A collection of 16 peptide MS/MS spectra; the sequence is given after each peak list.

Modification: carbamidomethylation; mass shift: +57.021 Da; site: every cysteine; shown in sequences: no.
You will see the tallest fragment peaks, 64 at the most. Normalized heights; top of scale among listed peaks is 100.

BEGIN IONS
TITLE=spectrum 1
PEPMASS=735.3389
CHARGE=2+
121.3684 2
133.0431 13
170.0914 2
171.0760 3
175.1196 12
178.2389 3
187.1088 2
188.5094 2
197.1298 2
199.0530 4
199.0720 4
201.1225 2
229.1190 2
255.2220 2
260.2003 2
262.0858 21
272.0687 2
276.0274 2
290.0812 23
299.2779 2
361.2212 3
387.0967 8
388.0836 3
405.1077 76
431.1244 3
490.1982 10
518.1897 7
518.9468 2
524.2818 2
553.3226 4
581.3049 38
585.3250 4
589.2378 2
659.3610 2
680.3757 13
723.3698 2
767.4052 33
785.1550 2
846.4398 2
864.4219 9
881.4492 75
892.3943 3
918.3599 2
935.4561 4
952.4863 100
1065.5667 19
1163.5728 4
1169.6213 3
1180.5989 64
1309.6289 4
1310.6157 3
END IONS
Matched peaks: 175.1196 y1; 361.2212 y3; 524.2818 y4; 581.3049 y5; 680.3757 y6; 767.4052 y7; 881.4492 y8; 952.4863 y9; 1065.5667 y10; 1180.5989 y11; 1309.6289 y12; 290.0812 b2; 405.1077 b3; 518.1897 b4; 864.4219 y8-NH3; 935.4561 y9-NH3; 1163.5728 y11-NH3; 272.0687 b2-H2O; 387.0967 b3-H2O; 133.0431 a1; 262.0858 a2; 490.1982 a4; 187.1088 int. SV; 201.1225 int. DL-CO; 229.1190 int. DL
Interpretation: CEDLANSVGYSVR - confident, 99%
Elemental formula: C60H96N18O23S

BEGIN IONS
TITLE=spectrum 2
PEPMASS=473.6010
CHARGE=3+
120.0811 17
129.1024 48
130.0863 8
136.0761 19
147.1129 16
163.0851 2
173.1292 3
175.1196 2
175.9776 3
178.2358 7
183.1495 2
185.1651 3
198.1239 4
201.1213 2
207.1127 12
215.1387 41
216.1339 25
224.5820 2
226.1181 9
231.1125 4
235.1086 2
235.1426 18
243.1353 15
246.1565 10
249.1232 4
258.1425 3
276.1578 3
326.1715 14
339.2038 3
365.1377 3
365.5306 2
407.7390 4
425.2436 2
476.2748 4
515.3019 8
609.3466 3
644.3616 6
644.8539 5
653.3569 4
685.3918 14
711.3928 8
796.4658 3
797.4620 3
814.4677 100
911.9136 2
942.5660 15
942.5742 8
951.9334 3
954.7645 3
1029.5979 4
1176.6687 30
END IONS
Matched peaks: 147.1129 y1; 276.1578 y2; 476.2748 y4; 814.4677 y7; 407.7390 y7++; 942.5660 y8; 1029.5979 y9; 515.3019 y9++; 1176.6687 y10; 653.3569 y11++; 243.1353 b2; 129.1024 y1-H2O; 130.0863 y1-NH3; 258.1425 y2-H2O; 796.4658 y7-H2O; 644.3616 y11-H2O++; 644.8539 y11-NH3++; 215.1387 a2; 198.1239 int. PQ-CO; 207.1127 int. FS-CO; 216.1339 int. SK; 226.1181 int. PQ; 235.1086 int. FS; 339.2038 int. PQL; 120.0811 Imm-F
Interpretation: LEFSKPQLSLEK - confident, 99%
Elemental formula: C65H107N15O20

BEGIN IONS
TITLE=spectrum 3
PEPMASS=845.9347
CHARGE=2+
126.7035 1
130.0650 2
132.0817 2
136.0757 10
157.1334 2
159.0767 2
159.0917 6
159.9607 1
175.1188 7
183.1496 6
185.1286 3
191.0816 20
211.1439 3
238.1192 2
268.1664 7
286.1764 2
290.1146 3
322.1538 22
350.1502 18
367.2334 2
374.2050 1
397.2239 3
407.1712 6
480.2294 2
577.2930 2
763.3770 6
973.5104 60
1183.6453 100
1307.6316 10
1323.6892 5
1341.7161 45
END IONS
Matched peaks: 175.1188 y1; 577.2930 y5; 763.3770 y6; 973.5104 y8; 1183.6453 y10; 1341.7161 y12; 350.1502 b2; 407.1712 b3; 322.1538 a2; 159.0767 int. GT; 183.1496 int. PI-CO; 211.1439 int. PI; 397.2239 int. PLW; 136.0757 Imm-Y; 159.0917 Imm-W
Interpretation: YWGTPIPLWISSDR - confident, 99%
Elemental formula: C81H115N19O21

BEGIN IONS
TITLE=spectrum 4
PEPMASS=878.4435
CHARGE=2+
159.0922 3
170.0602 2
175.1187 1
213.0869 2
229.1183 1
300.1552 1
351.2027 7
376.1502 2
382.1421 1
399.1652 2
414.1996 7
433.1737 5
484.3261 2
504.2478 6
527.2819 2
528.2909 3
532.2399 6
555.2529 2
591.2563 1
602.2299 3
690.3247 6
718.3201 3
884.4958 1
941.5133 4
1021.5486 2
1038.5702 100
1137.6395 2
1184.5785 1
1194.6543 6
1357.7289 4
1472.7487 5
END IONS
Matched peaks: 175.1187 y1; 484.3261 y4; 884.4958 y9; 941.5133 y10; 1038.5702 y11; 1137.6395 y12; 1194.6543 y13; 1357.7289 y14; 1472.7487 y15; 399.1652 b3; 718.3201 b6; 1021.5486 y11-NH3; 690.3247 a6; 213.0869 int. PD; 376.1502 int. PDY; 433.1737 int. PDYG; 532.2399 int. PDYGV; 159.0922 Imm-W
Interpretation: WPDYGVPGGGSAQPVLR - confident, 99%
Elemental formula: C80H118N22O23

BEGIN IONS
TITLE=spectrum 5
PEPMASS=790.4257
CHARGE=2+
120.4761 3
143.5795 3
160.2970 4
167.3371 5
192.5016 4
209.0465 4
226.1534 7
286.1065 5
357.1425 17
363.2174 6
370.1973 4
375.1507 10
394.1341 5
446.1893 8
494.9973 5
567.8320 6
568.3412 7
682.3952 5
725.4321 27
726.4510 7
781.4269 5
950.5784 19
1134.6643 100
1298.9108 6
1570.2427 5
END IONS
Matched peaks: 725.4321 y7; 950.5784 y9; 1134.6643 y11; 567.8320 y11++; 682.3952 y14++; 375.1507 b4; 446.1893 b5; 286.1065 b3-H2O; 357.1425 b4-H2O; 781.4269 parent-H2O++; 226.1534 int. PK
Interpretation: DTSAAPSPKPPIVGSR - probable, 90%
Elemental formula: C68H114N20O23

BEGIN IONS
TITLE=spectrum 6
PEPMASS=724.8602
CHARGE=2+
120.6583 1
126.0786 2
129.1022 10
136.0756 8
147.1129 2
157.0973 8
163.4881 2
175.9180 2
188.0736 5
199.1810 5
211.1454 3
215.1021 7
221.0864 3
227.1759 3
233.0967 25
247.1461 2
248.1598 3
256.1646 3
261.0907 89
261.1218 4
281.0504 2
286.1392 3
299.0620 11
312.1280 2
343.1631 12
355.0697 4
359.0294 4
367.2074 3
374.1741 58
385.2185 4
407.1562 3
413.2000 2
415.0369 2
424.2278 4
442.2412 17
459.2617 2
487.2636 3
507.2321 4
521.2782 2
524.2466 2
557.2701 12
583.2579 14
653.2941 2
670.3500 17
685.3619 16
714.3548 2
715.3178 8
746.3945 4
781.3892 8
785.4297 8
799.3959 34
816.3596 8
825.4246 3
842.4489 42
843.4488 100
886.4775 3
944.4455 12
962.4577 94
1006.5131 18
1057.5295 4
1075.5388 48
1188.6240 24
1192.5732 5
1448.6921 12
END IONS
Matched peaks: 147.1129 y1; 248.1598 y2; 385.2185 y3; 442.2412 y4; 557.2701 y5; 670.3500 y6; 799.3959 y7; 962.4577 y8; 1075.5388 y9; 1188.6240 y10; 261.0907 b2; 374.1741 b3; 487.2636 b4; 129.1022 y1-H2O; 367.2074 y3-H2O; 424.2278 y4-H2O; 781.3892 y7-H2O; 944.4455 y8-H2O; 1057.5295 y9-H2O; 233.0967 a2; 459.2617 a4; 199.1810 int. LL-CO; 227.1759 int. LL; 286.1392 int. LDG; 136.0756 Imm-Y
Interpretation: MELLYELDGHTK - confident, 99%
Elemental formula: C64H101N15O21S

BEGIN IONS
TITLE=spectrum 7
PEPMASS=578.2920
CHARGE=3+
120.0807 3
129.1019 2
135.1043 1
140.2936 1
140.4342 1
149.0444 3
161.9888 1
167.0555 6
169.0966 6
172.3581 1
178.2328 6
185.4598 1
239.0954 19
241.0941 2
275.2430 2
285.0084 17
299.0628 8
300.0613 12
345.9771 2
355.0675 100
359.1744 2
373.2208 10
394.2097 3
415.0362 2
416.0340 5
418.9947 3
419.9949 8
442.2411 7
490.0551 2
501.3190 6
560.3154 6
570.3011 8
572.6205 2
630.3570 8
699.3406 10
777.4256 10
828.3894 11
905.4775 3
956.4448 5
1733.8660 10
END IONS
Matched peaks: 373.2208 y3; 501.3190 y4; 630.3570 y5; 777.4256 y6; 905.4775 y7; 442.2411 b4; 570.3011 b5; 699.3406 b6; 828.3894 b7; 956.4448 b8; 572.6205 parent-NH3+++; 120.0807 Imm-F
Interpretation: RIGDQEEQFEKPTR - confident, 99%
Elemental formula: C73H117N23O26

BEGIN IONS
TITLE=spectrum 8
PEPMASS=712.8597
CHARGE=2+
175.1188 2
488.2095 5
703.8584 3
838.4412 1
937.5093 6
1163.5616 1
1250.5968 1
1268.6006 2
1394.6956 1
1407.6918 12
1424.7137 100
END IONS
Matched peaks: 175.1188 y1; 838.4412 y8; 937.5093 y9; 1268.6006 y12; 488.2095 b4; 1163.5616 b11; 1250.5968 b12; 703.8584 parent-H2O++; 1424.7137 parent
Interpretation: RSEDVLASSFASR - probable, 90%
Elemental formula: C59H97N19O22

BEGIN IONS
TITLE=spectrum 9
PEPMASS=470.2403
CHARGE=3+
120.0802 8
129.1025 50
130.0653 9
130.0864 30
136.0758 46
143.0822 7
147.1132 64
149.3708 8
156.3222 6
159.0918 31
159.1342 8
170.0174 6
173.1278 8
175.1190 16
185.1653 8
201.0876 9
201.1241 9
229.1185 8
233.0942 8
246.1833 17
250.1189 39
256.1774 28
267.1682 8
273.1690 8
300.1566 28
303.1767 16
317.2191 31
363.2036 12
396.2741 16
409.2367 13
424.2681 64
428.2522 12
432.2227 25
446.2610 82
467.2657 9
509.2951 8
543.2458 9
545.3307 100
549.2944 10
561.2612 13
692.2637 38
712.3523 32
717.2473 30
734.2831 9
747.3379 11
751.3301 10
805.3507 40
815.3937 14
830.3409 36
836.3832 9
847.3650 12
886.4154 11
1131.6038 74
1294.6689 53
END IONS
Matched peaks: 147.1132 y1; 246.1833 y2; 317.2191 y3; 446.2610 y4; 545.3307 y5; 273.1690 y5++; 1131.6038 y10; 1294.6689 y11; 129.1025 y1-H2O; 130.0864 y1-NH3; 428.2522 y4-H2O; 734.2831 b6-NH3; 847.3650 b7-NH3; 250.1189 a2; 173.1278 int. SL-CO; 201.0876 int. EA; 201.1241 int. SL; 229.1185 int. VE; 300.1566 int. VEA; 136.0758 Imm-Y
Interpretation: NYDRDSLVEAVK - confident, 99%
Elemental formula: C60H97N17O22

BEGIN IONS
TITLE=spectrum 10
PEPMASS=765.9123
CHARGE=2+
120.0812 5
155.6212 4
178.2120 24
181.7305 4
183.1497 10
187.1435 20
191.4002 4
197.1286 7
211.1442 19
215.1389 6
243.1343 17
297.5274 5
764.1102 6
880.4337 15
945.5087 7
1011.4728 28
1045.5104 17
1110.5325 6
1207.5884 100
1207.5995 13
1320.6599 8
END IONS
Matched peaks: 880.4337 y7; 1011.4728 y8; 1110.5325 y9; 1207.5884 y10; 1320.6599 y11; 211.1442 b2; 183.1497 a2; 197.1286 int. PV; 120.0812 Imm-F
Interpretation: LPLPVMGFEFPQR - probable, 90%
Elemental formula: C73H111N17O17S

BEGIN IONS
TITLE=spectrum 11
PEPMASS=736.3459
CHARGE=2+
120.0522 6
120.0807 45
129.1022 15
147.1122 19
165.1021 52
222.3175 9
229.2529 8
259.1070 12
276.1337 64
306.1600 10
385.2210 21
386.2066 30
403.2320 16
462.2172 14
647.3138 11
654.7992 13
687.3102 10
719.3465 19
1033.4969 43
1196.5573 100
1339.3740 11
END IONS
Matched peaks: 147.1122 y1; 647.3138 y5; 1033.4969 y8; 276.1337 b2; 129.1022 y1-H2O; 259.1070 b2-NH3; 120.0807 Imm-F
Interpretation: FQYKEEHSFEK - confident, 99%
Elemental formula: C68H94N16O21

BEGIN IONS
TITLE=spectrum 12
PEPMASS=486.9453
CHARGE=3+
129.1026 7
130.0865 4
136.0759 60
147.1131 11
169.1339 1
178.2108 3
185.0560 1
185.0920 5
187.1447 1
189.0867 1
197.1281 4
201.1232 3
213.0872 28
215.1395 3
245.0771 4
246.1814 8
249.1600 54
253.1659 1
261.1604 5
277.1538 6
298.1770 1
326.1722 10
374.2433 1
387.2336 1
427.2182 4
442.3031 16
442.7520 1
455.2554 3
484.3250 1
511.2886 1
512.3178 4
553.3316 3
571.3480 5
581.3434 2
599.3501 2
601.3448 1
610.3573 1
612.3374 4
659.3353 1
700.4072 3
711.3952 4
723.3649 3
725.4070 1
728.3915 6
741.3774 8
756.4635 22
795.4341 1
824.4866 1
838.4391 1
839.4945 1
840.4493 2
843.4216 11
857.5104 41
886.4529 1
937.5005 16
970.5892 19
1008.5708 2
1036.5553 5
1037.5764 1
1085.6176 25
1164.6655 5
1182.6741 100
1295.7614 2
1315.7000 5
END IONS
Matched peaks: 147.1131 y1; 246.1814 y2; 442.3031 y4; 571.3480 y5; 756.4635 y7; 857.5104 y8; 970.5892 y9; 1085.6176 y10; 1182.6741 y11; 1295.7614 y12; 277.1538 b2; 129.1026 y1-H2O; 130.0865 y1-NH3; 553.3316 y5-H2O; 839.4945 y8-H2O; 1164.6655 y11-H2O; 249.1600 a2; 169.1339 int. PV-CO; 185.0920 int. PD-CO; 187.1447 int. IT-CO; 197.1281 int. PV; 213.0872 int. PD; 215.1395 int. IT; 326.1722 int. LPD; 427.2182 int. PDIT; 612.3374 int. PDITGK; 136.0759 Imm-Y
Interpretation: YLPDITGKEPVVK - confident, 99%
Elemental formula: C68H111N15O20

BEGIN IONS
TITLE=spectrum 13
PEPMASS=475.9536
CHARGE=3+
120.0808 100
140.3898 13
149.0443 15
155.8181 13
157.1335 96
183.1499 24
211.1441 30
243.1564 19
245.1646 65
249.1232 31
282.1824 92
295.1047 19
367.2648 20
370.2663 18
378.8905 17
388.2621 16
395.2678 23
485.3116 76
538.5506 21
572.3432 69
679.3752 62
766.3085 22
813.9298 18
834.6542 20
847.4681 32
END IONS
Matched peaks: 388.2621 y4; 485.3116 y5; 243.1564 y5++; 572.3432 y6; 847.4681 y8; 282.1824 b3; 395.2678 b4; 157.1335 a2; 183.1499 int. IP-CO; 211.1441 int. IP; 120.0808 Imm-F
Interpretation: AIPLAIFQSPAAVK - probable, 90%
Elemental formula: C68H112N16O17

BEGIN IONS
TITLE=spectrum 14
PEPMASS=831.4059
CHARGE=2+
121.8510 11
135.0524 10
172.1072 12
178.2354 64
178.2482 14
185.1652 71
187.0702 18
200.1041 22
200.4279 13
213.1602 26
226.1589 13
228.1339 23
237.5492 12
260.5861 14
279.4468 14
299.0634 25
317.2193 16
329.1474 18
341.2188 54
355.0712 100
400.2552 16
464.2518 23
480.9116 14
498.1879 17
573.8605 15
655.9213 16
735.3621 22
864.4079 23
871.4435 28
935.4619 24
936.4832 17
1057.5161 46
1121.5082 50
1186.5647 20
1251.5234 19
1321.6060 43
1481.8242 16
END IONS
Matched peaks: 317.2193 y3; 464.2518 y4; 735.3621 y7; 864.4079 y8; 935.4619 y9; 1121.5082 y11; 1321.6060 y13; 213.1602 b2; 341.2188 b3; 400.2552 y4-CH4SO; 1057.5161 y11-CH4SO; 1186.5647 y12-CH4SO; 185.1652 a2; 329.1474 int. QAE
Interpretation: IVQAEGEAEAAEM[+15.9949]LGK - confident, 99%
Elemental formula: C69H116N18O27S

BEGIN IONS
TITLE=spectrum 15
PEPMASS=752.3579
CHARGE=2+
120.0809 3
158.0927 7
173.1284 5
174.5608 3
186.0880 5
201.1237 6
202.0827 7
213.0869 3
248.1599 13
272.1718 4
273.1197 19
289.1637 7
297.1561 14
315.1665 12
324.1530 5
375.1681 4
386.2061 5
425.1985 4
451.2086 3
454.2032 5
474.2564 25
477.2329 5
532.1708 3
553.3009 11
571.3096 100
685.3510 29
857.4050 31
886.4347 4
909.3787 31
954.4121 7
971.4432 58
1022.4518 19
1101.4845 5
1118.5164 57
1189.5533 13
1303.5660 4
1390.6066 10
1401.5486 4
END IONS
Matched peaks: 248.1599 y2; 474.2564 y4; 571.3096 y5; 685.3510 y6; 857.4050 y8; 971.4432 y9; 1118.5164 y10; 1189.5533 y11; 1390.6066 y13; 201.1237 b2; 315.1665 b3; 386.2061 b4; 553.3009 y5-H2O; 954.4121 y9-NH3; 1101.4845 y10-NH3; 297.1561 b3-H2O; 173.1284 a2; 158.0927 int. NA-CO; 186.0880 int. NA; 202.0827 int. SN; 273.1197 int. SNA; 324.1530 int. PPE; 120.0809 Imm-F
Interpretation: ISNAFNGDNPPETK - confident, 99%
Elemental formula: C64H98N18O24

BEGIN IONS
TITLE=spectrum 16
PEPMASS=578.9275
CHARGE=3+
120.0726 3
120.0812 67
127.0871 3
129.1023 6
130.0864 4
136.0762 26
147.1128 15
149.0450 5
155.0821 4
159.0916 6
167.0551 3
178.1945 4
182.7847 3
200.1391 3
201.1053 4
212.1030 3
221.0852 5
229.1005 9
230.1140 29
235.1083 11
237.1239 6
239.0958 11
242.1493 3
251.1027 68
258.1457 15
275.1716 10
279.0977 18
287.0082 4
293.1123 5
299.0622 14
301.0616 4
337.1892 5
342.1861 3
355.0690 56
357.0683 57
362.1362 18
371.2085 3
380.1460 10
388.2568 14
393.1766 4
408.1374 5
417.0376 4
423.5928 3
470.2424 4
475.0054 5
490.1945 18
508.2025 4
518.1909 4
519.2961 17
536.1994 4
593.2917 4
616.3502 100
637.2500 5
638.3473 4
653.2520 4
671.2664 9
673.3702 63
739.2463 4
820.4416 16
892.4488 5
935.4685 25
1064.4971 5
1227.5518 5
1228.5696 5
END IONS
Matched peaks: 147.1128 y1; 275.1716 y2; 388.2568 y3; 519.2961 y4; 616.3502 y5; 673.3702 y6; 337.1892 y6++; 820.4416 y7; 935.4685 y8; 1064.4971 y9; 279.0977 b2; 380.1460 b3; 508.2025 b4; 671.2664 b5; 129.1023 y1-H2O; 130.0864 y1-NH3; 258.1457 y2-NH3; 362.1362 b3-H2O; 490.1945 b4-H2O; 653.2520 b5-H2O; 251.1027 a2; 127.0871 int. GP-CO; 155.0821 int. GP; 201.1053 int. PM-CO; 212.1030 int. TQ-H2O; 229.1005 int. PM; 230.1140 int. TQ; 242.1493 int. LQ; 293.1123 int. YE; 342.1861 int. PML; 393.1766 int. YTQ; 408.1374 int. YED; 470.2424 int. PMLQ; 536.1994 int. QYED; 120.0812 Imm-F; 136.0762 Imm-Y
Interpretation: DYTQYEDFGPMLQK - confident, 99%
Elemental formula: C78H111N17O26S

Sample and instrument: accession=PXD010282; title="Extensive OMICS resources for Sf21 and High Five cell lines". Species in the dataset: Spodoptera frugiperda and Trichoplusia ni. Digestion of the proteins employed trypsin. Fragments with a clear isotope pattern were recalculated as singly charged ions.